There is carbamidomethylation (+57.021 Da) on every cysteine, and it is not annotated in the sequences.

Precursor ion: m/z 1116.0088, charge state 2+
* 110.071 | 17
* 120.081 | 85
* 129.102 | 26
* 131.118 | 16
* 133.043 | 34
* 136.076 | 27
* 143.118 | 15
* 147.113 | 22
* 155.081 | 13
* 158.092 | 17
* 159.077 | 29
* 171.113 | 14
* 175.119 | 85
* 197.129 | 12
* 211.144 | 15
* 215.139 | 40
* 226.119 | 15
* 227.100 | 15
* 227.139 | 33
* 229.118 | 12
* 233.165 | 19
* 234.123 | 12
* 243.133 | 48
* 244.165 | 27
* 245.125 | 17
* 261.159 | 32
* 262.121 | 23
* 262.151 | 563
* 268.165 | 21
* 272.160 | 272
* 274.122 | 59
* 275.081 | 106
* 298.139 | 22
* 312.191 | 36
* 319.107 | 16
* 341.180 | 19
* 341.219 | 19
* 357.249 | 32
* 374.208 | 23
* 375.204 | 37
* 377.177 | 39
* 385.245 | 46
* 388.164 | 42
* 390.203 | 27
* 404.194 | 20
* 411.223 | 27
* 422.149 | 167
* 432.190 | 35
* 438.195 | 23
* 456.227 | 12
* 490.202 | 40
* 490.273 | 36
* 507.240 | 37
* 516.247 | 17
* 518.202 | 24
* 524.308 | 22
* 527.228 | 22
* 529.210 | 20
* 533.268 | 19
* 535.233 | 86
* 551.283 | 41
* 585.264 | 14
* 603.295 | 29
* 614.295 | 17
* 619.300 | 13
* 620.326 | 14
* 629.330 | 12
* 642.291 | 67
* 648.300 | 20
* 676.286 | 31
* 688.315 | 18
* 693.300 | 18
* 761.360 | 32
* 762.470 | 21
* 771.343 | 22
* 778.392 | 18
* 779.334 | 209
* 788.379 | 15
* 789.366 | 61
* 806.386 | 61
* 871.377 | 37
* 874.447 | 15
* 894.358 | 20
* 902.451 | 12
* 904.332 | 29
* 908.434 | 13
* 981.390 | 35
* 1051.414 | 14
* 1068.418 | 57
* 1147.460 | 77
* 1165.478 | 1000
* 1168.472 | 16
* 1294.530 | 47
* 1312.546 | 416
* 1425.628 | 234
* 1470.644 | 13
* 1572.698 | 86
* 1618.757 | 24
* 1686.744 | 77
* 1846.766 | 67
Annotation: [(175.119, "y1 +R"), (262.151, "y2 +S"), (377.177, "y3 +D"), (619.300, "y5 +EL"), (779.334, "y6 +C"), (894.358, "y7 +D"), (981.390, "y8 +S"), (1068.418, "y9 +S"), (1165.478, "y10 +P"), (1312.546, "y11 +F"), (1425.628, "y12 +L"), (1572.698, "y13 +F"), (1686.744, "y14 +N"), (1846.766, "y15 +C"), (159.077, "b2 +TG"), (272.160, "b3 +I"), (385.245, "b4 +I"), (806.386, "b7 +CNF"), (158.092, "y1-NH3"), (245.125, "y2-NH3"), (1147.460, "y10-H2O"), (1294.530, "y11-H2O"), (642.291, "b6-NH3"), (788.379, "b7-H2O"), (789.366, "b7-NH3"), (902.451, "b8-NH3"), (244.165, "a3"), (357.249, "a4"), (778.392, "a7"), (143.118, "int(GI-CO)"), (171.113, "int(GI)"), (215.139, "int(EL-CO)"), (229.118, "int(LD)"), (233.165, "int(FL-CO)"), (243.133, "int(EL)"), (261.159, "int(FL)"), (274.122, "int(IC)"), (275.081, "int(CN)"), (375.204, "int(NFL)"), (388.164, "int(ICN)"), (422.149, "int(CNF)"), (535.233, "int(ICNF)"), (120.081, "F immonium"), (133.043, "C(cam) immonium")]
Assignment: TGIICNFLFPSSDCELDSR
Est. probability: 0.99
Modified residues: only the fixed ones
Precursor error: -0.2 ppm
Cleavages seen: 16 of 18
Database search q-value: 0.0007
Precursor neutral mass: 2230.003 Da

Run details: The study's record names Spodoptera frugiperda and Trichoplusia ni. Sample details: strain: Sf21; material: cells; extract: tryptic peptides, high pH reversed-phase prefractionated; method: MaxQuant Andromeda peak list, HCD FTMS. The peptides result from digestion with trypsin. The peak lists were processed by MaxQuant, which moves fragments of known charge to their 1+ m/z.